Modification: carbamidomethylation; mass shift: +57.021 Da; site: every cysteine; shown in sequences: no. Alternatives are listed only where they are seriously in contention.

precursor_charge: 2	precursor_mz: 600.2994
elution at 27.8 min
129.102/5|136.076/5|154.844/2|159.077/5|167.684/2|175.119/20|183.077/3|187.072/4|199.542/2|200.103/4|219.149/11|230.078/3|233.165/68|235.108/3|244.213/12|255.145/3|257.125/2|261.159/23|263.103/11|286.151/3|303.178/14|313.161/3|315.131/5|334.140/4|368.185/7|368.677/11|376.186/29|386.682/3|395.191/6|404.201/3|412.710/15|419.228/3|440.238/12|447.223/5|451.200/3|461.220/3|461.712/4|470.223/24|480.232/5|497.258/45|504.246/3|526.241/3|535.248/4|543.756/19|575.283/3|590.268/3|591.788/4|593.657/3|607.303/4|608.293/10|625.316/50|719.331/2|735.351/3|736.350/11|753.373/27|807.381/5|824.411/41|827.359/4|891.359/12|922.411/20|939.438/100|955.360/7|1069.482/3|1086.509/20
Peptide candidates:
#1 LFDAQQGHQR [high]
Mass error: -0.1 ppm; Matched intensity: 85%; Observed mass: 1198.584 Da; Residues the ladder does not order: none
Peaks accounted for: {"y1": 175.119, "y2": 303.178, "y3": 440.238, "y4": 497.258, "y5": 625.316, "y5++": 313.161, "y6": 753.373, "y7": 824.411, "y7++": 412.710, "y8": 939.438, "y8++": 470.223, "y9": 1086.509, "y9++": 543.756, "b2": 261.159, "b3": 376.186, "b4": 447.223, "b5": 575.283, "y2-NH3": 286.151, "y4-NH3": 480.232, "y5-NH3": 608.293, "y6-NH3": 736.350, "y6-NH3++": 368.677, "y7-NH3": 807.381, "y7-NH3++": 404.201, "y8-NH3": 922.411, "y8-H2O++": 461.220, "y8-NH3++": 461.712, "y9-NH3": 1069.482, "y9-NH3++": 535.248, "a2": 233.165, "a4": 419.228, "prec-NH3++": 591.788, "int(DA-CO)": 159.077, "int(DA)": 187.072, "int(AQ)": 200.103, "int(FD-CO)": 235.108, "int(QQ)": 257.125, "int(FD)": 263.103, "int(DAQ)": 315.131, "int(FDA)": 334.140}

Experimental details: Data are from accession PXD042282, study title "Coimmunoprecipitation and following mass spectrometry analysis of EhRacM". Sample species: Entamoeba histolytica HM-1:IMSS. Sample details: strain: HM-1:IMSS; material: trophozoites; genotype: HA-EhRacM overexpression; treatment: DSP crosslinking; medium: BIS medium; extract: anti-HA co-immunoprecipitation eluate. The proteins had been digested by trypsin. MS used: Orbitrap Fusion Lumos.